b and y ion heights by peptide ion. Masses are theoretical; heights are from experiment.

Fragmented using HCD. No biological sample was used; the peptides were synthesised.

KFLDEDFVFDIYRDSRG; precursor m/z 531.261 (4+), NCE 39
m/z:232.140 abundance:0.01 ann:y2;
m/z:276.171 abundance:0.03 ann:b2;
m/z:295.654 abundance:0.01 ann:y5++;
m/z:319.172 abundance:0.60 ann:y3;
m/z:377.186 abundance:0.06 ann:y6++;
m/z:389.255 abundance:0.07 ann:b3;
m/z:433.728 abundance:0.50 ann:y7++;
m/z:491.241 abundance:0.25 ann:y8++;
m/z:504.282 abundance:0.10 ann:b4;
m/z:564.775 abundance:1.00 ann:y9++;
m/z:590.300 abundance:0.01 ann:y5;
m/z:614.309 abundance:0.39 ann:y10++;
m/z:633.324 abundance:0.07 ann:b5;
m/z:687.844 abundance:0.11 ann:y11++;
m/z:745.357 abundance:0.02 ann:y12++;
m/z:748.351 abundance:0.26 ann:b6;
m/z:895.420 abundance:0.10 ann:b7

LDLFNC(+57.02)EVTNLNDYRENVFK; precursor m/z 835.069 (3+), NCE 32
m/z:147.113 abundance:0.24 ann:y1;
m/z:197.128 abundance:0.02 ann:y3++;
m/z:229.118 abundance:1.00 ann:b2;
m/z:254.150 abundance:0.03 ann:y4++;
m/z:294.181 abundance:0.55 ann:y2;
m/z:342.202 abundance:0.65 ann:b3;
m/z:393.250 abundance:0.09 ann:y3;
m/z:478.253 abundance:0.10 ann:y7++;
m/z:489.271 abundance:0.06 ann:b4;
m/z:507.293 abundance:0.08 ann:y4;
m/z:592.788 abundance:0.05 ann:y9++;
m/z:603.314 abundance:0.09 ann:b5;
m/z:636.335 abundance:0.04 ann:y5;
m/z:649.330 abundance:0.08 ann:y10++;
m/z:706.352 abundance:0.15 ann:y11++;
m/z:756.876 abundance:0.47 ann:y12++;
m/z:763.344 abundance:0.03 ann:b6;
m/z:792.436 abundance:0.06 ann:y6;
m/z:806.410 abundance:0.43 ann:y13++;
m/z:870.931 abundance:0.34 ann:y14++;
m/z:892.387 abundance:0.03 ann:b7;
m/z:950.947 abundance:0.47 ann:y15++;
m/z:955.500 abundance:0.30 ann:y7;
m/z:991.455 abundance:0.06 ann:b8;
m/z:1007.968 abundance:0.59 ann:y16++;
m/z:1070.526 abundance:0.10 ann:y8;
m/z:1081.502 abundance:0.35 ann:y17++;
m/z:1138.044 abundance:0.07 ann:y18++;
m/z:1184.569 abundance:0.25 ann:y9;
m/z:1195.558 abundance:0.07 ann:y19++;
m/z:1297.654 abundance:0.12 ann:y10;
m/z:1319.630 abundance:0.03 ann:b11;
m/z:1411.696 abundance:0.14 ann:y11;
m/z:1512.744 abundance:0.28 ann:y12;
m/z:1611.812 abundance:0.08 ann:y13;
m/z:1740.855 abundance:0.03 ann:y14

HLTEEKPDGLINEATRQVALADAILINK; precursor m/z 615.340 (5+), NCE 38
m/z:147.113 abundance:0.22 ann:y1;
m/z:244.166 abundance:0.06 ann:y4++;
m/z:251.150 abundance:0.93 ann:b2;
m/z:261.156 abundance:1.00 ann:y2;
m/z:300.708 abundance:0.06 ann:y5++;
m/z:352.198 abundance:0.08 ann:b3;
m/z:374.240 abundance:0.61 ann:y3;
m/z:418.219 abundance:0.03 ann:b7++;
m/z:475.733 abundance:0.16 ann:b8++;
m/z:481.241 abundance:0.11 ann:b4;
m/z:487.324 abundance:0.93 ann:y4;
m/z:504.243 abundance:0.04 ann:b9++;
m/z:560.785 abundance:0.33 ann:b10++;
m/z:600.408 abundance:0.40 ann:y5;
m/z:602.311 abundance:0.19 ann:b16+++;
m/z:610.283 abundance:0.23 ann:b5;
m/z:617.327 abundance:0.19 ann:b11++;
m/z:644.997 abundance:0.73 ann:b17+++;
m/z:671.445 abundance:0.17 ann:y6;
m/z:674.349 abundance:0.10 ann:b12++;
m/z:678.020 abundance:0.47 ann:b18+++;
m/z:701.699 abundance:0.58 ann:b19+++;
m/z:738.378 abundance:0.15 ann:b6;
m/z:738.870 abundance:0.07 ann:b13++;
m/z:739.394 abundance:0.21 ann:b20+++;
m/z:786.472 abundance:0.33 ann:y7;
m/z:801.415 abundance:0.08 ann:b22+++;
m/z:857.509 abundance:0.20 ann:y8;
m/z:950.458 abundance:0.04 ann:b8;
m/z:966.992 abundance:0.11 ann:b17++;
m/z:1016.527 abundance:0.08 ann:b18++;
m/z:1052.045 abundance:0.23 ann:b19++;
m/z:1120.563 abundance:0.05 ann:b10;
m/z:1201.619 abundance:0.05 ann:b22++;
m/z:1237.138 abundance:0.04 ann:b23++

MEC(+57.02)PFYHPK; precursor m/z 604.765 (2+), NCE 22
m/z:147.113 abundance:0.07 ann:y1;
m/z:244.166 abundance:0.24 ann:y2;
m/z:261.090 abundance:0.39 ann:b2;
m/z:381.224 abundance:0.12 ann:y3;
m/z:421.121 abundance:0.57 ann:b3;
m/z:474.723 abundance:1.00 ann:y7++;
m/z:539.245 abundance:0.14 ann:y8++;
m/z:544.288 abundance:0.05 ann:y4;
m/z:691.356 abundance:0.04 ann:y5;
m/z:788.409 abundance:1.00 ann:y6;
m/z:948.440 abundance:0.48 ann:y7;
m/z:965.364 abundance:0.16 ann:b7;
m/z:1077.482 abundance:0.11 ann:y8

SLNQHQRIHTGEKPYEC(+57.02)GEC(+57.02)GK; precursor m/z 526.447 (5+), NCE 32
m/z:147.113 abundance:0.23 ann:y1;
m/z:201.123 abundance:0.48 ann:b2;
m/z:204.134 abundance:0.29 ann:y2;
m/z:315.166 abundance:0.04 ann:b3;
m/z:355.633 abundance:0.13 ann:y6++;
m/z:364.165 abundance:0.61 ann:y3;
m/z:432.725 abundance:0.05 ann:b7++;
m/z:489.267 abundance:0.04 ann:b8++;
m/z:493.208 abundance:0.13 ann:y4;
m/z:550.229 abundance:1.00 ann:y5;
m/z:551.233 abundance:0.32 ann:y14+++;
m/z:557.797 abundance:0.12 ann:b9++;
m/z:580.284 abundance:0.06 ann:b5;
m/z:614.260 abundance:0.11 ann:y10++;
m/z:640.322 abundance:0.10 ann:b16+++;
m/z:640.961 abundance:0.15 ann:y16+++;
m/z:683.647 abundance:0.38 ann:y17+++;
m/z:701.353 abundance:0.09 ann:b12++;
m/z:707.292 abundance:0.13 ann:y12++;
m/z:710.260 abundance:0.69 ann:y6;
m/z:712.673 abundance:0.08 ann:b18+++;
m/z:729.334 abundance:0.68 ann:y18+++;
m/z:757.816 abundance:0.20 ann:y13++;
m/z:839.302 abundance:0.29 ann:y7;
m/z:1002.366 abundance:0.11 ann:y8;
m/z:1099.418 abundance:0.29 ann:y9

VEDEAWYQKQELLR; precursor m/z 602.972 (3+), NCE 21
m/z:175.119 abundance:0.01 ann:y1;
m/z:229.118 abundance:0.26 ann:b2;
m/z:288.203 abundance:0.01 ann:y2;
m/z:344.145 abundance:0.04 ann:b3;
m/z:393.745 abundance:0.02 ann:y6++;
m/z:401.287 abundance:0.01 ann:y3;
m/z:457.775 abundance:0.01 ann:y7++;
m/z:473.188 abundance:0.01 ann:b4;
m/z:530.330 abundance:0.01 ann:y4;
m/z:539.306 abundance:0.05 ann:y8++;
m/z:544.225 abundance:0.02 ann:b5;
m/z:632.346 abundance:0.08 ann:y9++;
m/z:639.293 abundance:0.01 ann:b10++;
m/z:658.388 abundance:0.02 ann:y5;
m/z:667.864 abundance:0.10 ann:y10++;
m/z:703.815 abundance:0.01 ann:b11++;
m/z:730.304 abundance:0.01 ann:b6;
m/z:732.386 abundance:0.08 ann:y11++;
m/z:786.483 abundance:0.01 ann:y6;
m/z:789.899 abundance:1.00 ann:y12++;
m/z:816.899 abundance:0.01 ann:b13++;
m/z:854.420 abundance:0.33 ann:y13++;
m/z:893.368 abundance:0.01 ann:b7;
m/z:1021.426 abundance:0.01 ann:b8

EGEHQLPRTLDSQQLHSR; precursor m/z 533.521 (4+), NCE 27
m/z:175.119 abundance:0.10 ann:y1;
m/z:187.071 abundance:0.07 ann:b2;
m/z:200.109 abundance:0.07 ann:y3++;
m/z:256.651 abundance:0.05 ann:y4++;
m/z:262.151 abundance:0.17 ann:y2;
m/z:320.680 abundance:0.03 ann:y5++;
m/z:396.188 abundance:0.03 ann:b7++;
m/z:399.210 abundance:0.51 ann:y3;
m/z:428.225 abundance:0.18 ann:y7++;
m/z:453.173 abundance:0.05 ann:b4;
m/z:474.238 abundance:0.04 ann:b8++;
m/z:479.923 abundance:0.08 ann:y12+++;
m/z:485.739 abundance:0.03 ann:y8++;
m/z:512.294 abundance:0.36 ann:y4;
m/z:517.618 abundance:0.08 ann:y13+++;
m/z:524.762 abundance:1.00 ann:b9++;
m/z:542.281 abundance:0.05 ann:y9++;
m/z:560.304 abundance:0.19 ann:y14+++;
m/z:605.991 abundance:0.28 ann:y15+++;
m/z:638.818 abundance:0.14 ann:b11++;
m/z:640.353 abundance:0.16 ann:y5;
m/z:649.005 abundance:0.06 ann:y16+++;
m/z:668.012 abundance:0.07 ann:y17+++;
m/z:682.334 abundance:0.22 ann:b12++;
m/z:746.363 abundance:0.23 ann:b13++;
m/z:775.924 abundance:0.04 ann:y13++;
m/z:810.392 abundance:0.17 ann:b14++

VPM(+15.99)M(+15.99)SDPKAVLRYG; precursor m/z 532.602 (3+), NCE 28
m/z:197.128 abundance:0.01 ann:b2;
m/z:239.103 abundance:0.01 ann:y2;
m/z:339.700 abundance:0.01 ann:y6++;
m/z:344.164 abundance:0.01 ann:b3;
m/z:395.204 abundance:0.01 ann:y3;
m/z:403.748 abundance:0.04 ann:y7++;
m/z:452.274 abundance:1.00 ann:y8++;
m/z:459.707 abundance:0.01 ann:b8++;
m/z:491.199 abundance:0.01 ann:b4;
m/z:495.225 abundance:0.01 ann:b9++;
m/z:508.288 abundance:0.03 ann:y4;
m/z:553.304 abundance:0.01 ann:y10++;
m/z:578.231 abundance:0.01 ann:b5;
m/z:607.356 abundance:0.04 ann:y5;
m/z:626.821 abundance:0.01 ann:y11++;
m/z:678.393 abundance:0.18 ann:y6;
m/z:693.258 abundance:0.29 ann:b6;
m/z:700.339 abundance:0.03 ann:y12++;
m/z:748.865 abundance:0.06 ann:y13++;
m/z:806.488 abundance:0.02 ann:y7;
m/z:903.541 abundance:0.01 ann:y8

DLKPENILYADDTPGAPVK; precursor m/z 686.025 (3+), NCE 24
m/z:147.113 abundance:0.08 ann:y1;
m/z:229.118 abundance:0.05 ann:b2;
m/z:246.181 abundance:0.02 ann:y2;
m/z:284.676 abundance:0.16 ann:y6++;
m/z:335.200 abundance:0.03 ann:y7++;
m/z:343.234 abundance:0.45 ann:y3;
m/z:349.179 abundance:0.06 ann:b6++;
m/z:357.213 abundance:0.05 ann:b3;
m/z:405.721 abundance:0.22 ann:b7++;
m/z:414.271 abundance:0.03 ann:y4;
m/z:454.266 abundance:0.01 ann:b4;
m/z:462.263 abundance:0.32 ann:b8++;
m/z:471.293 abundance:0.05 ann:y5;
m/z:485.746 abundance:0.04 ann:y10++;
m/z:543.795 abundance:0.17 ann:b9++;
m/z:567.277 abundance:0.19 ann:y11++;
m/z:568.345 abundance:0.77 ann:y6;
m/z:579.314 abundance:0.04 ann:b10++;
m/z:623.819 abundance:0.04 ann:y12++;
m/z:636.827 abundance:0.01 ann:b11++;
m/z:669.393 abundance:0.24 ann:y7;
m/z:680.361 abundance:0.05 ann:y13++;
m/z:694.341 abundance:0.01 ann:b12++;
m/z:697.352 abundance:0.45 ann:b6;
m/z:744.864 abundance:0.14 ann:b13++;
m/z:784.420 abundance:0.27 ann:y8;
m/z:810.436 abundance:1.00 ann:b7;
m/z:821.902 abundance:0.01 ann:b15++;
m/z:850.430 abundance:0.01 ann:y16++;
m/z:857.420 abundance:0.03 ann:b16++;
m/z:899.447 abundance:0.70 ann:y9;
m/z:905.947 abundance:0.02 ann:b17++;
m/z:914.478 abundance:0.03 ann:y17++;
m/z:923.520 abundance:0.71 ann:b8;
m/z:955.481 abundance:0.01 ann:b18++;
m/z:970.484 abundance:0.69 ann:y10;
m/z:1086.583 abundance:0.14 ann:b9;
m/z:1133.547 abundance:0.69 ann:y11;
m/z:1157.620 abundance:0.03 ann:b10;
m/z:1246.631 abundance:0.05 ann:y12;
m/z:1272.647 abundance:0.01 ann:b11;
m/z:1387.674 abundance:0.02 ann:b12;
m/z:1488.722 abundance:0.03 ann:b13

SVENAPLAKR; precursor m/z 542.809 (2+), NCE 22
m/z:175.119 abundance:0.13 ann:y1;
m/z:187.108 abundance:0.33 ann:b2;
m/z:303.214 abundance:0.03 ann:y2;
m/z:316.150 abundance:0.13 ann:b3;
m/z:374.251 abundance:0.03 ann:y3;
m/z:385.238 abundance:0.13 ann:y7++;
m/z:430.193 abundance:0.08 ann:b4;
m/z:449.759 abundance:1.00 ann:y8++;
m/z:499.293 abundance:0.08 ann:y9++;
m/z:501.230 abundance:0.32 ann:b5;
m/z:584.388 abundance:0.88 ann:y5;
m/z:655.425 abundance:0.20 ann:y6;
m/z:769.468 abundance:0.43 ann:y7;
m/z:782.404 abundance:0.04 ann:b8;
m/z:898.510 abundance:0.54 ann:y8;
m/z:910.499 abundance:0.04 ann:b9

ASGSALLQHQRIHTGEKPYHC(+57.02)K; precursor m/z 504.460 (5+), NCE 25
m/z:147.113 abundance:0.09 ann:y1;
m/z:159.076 abundance:1.00 ann:b2;
m/z:216.098 abundance:0.09 ann:b3;
m/z:303.130 abundance:0.06 ann:b4;
m/z:307.143 abundance:0.14 ann:y2;
m/z:352.663 abundance:0.30 ann:y5++;
m/z:416.710 abundance:0.14 ann:y6++;
m/z:497.259 abundance:0.14 ann:b10++;
m/z:509.261 abundance:0.18 ann:y12+++;
m/z:551.947 abundance:0.10 ann:y13+++;
m/z:597.634 abundance:0.38 ann:y14+++;
m/z:640.320 abundance:0.31 ann:y15+++;
m/z:678.015 abundance:0.58 ann:y16+++;
m/z:704.318 abundance:0.24 ann:y5;
m/z:715.709 abundance:0.63 ann:y17+++;
m/z:739.388 abundance:0.47 ann:y18+++;
m/z:768.399 abundance:0.23 ann:y19+++;
m/z:787.406 abundance:0.18 ann:y20+++

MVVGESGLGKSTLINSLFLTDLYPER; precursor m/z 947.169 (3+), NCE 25
m/z:175.119 abundance:0.14 ann:y1;
m/z:231.116 abundance:0.29 ann:b2;
m/z:330.185 abundance:0.09 ann:b3;
m/z:401.214 abundance:0.91 ann:y3;
m/z:516.249 abundance:0.10 ann:b5;
m/z:564.278 abundance:0.54 ann:y4;
m/z:603.281 abundance:0.09 ann:b6;
m/z:677.356 abundance:0.23 ann:y11++;
m/z:677.362 abundance:0.23 ann:y5;
m/z:686.879 abundance:0.14 ann:b14++;
m/z:743.900 abundance:0.12 ann:b15++;
m/z:773.386 abundance:0.22 ann:b8;
m/z:787.416 abundance:0.39 ann:b16++;
m/z:792.389 abundance:0.42 ann:y6;
m/z:830.408 abundance:0.10 ann:b9;
m/z:843.958 abundance:0.08 ann:b17++;
m/z:893.436 abundance:0.85 ann:y7;
m/z:917.493 abundance:0.23 ann:b18++;
m/z:941.501 abundance:0.57 ann:y16++;
m/z:1006.520 abundance:0.60 ann:y8;
m/z:1146.582 abundance:0.12 ann:b12;
m/z:1153.589 abundance:1.00 ann:y9;
m/z:1162.628 abundance:0.14 ann:y21++;
m/z:1255.661 abundance:0.15 ann:y23++;
m/z:1259.666 abundance:0.17 ann:b13;
m/z:1266.673 abundance:0.17 ann:y10;
m/z:1305.195 abundance:0.12 ann:y24++;
m/z:1372.750 abundance:0.20 ann:b14

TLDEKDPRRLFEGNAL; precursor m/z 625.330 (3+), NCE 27
m/z:132.102 abundance:0.01 ann:y1;
m/z:203.139 abundance:0.01 ann:y2;
m/z:215.139 abundance:0.02 ann:b2;
m/z:330.166 abundance:0.01 ann:b3;
m/z:459.209 abundance:0.01 ann:b4;
m/z:586.830 abundance:1.00 ann:y10++;
m/z:644.344 abundance:0.01 ann:y11++;
m/z:702.330 abundance:0.28 ann:b6;
m/z:708.391 abundance:0.01 ann:y12++;
m/z:750.894 abundance:0.01 ann:b12++;
m/z:772.913 abundance:0.02 ann:y13++;
m/z:779.405 abundance:0.01 ann:b13++;
m/z:830.426 abundance:0.12 ann:y14++;
m/z:836.426 abundance:0.01 ann:b14++;
m/z:871.945 abundance:0.02 ann:b15++;
m/z:886.968 abundance:0.01 ann:y15++

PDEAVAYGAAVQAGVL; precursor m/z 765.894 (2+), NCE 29
m/z:132.102 abundance:0.24 ann:y1;
m/z:213.087 abundance:0.23 ann:b2;
m/z:231.170 abundance:0.34 ann:y2;
m/z:342.130 abundance:0.56 ann:b3;
m/z:413.167 abundance:0.90 ann:b4;
m/z:487.287 abundance:0.20 ann:y5;
m/z:512.235 abundance:0.75 ann:b5;
m/z:583.272 abundance:0.75 ann:b6;
m/z:746.336 abundance:0.44 ann:b7;
m/z:803.357 abundance:0.25 ann:b8;
m/z:874.394 abundance:0.48 ann:b9;
m/z:945.431 abundance:1.00 ann:b10;
m/z:1044.500 abundance:0.45 ann:b11;
m/z:1172.558 abundance:0.10 ann:b12;
m/z:1243.595 abundance:0.09 ann:b13;
m/z:1300.617 abundance:0.35 ann:b14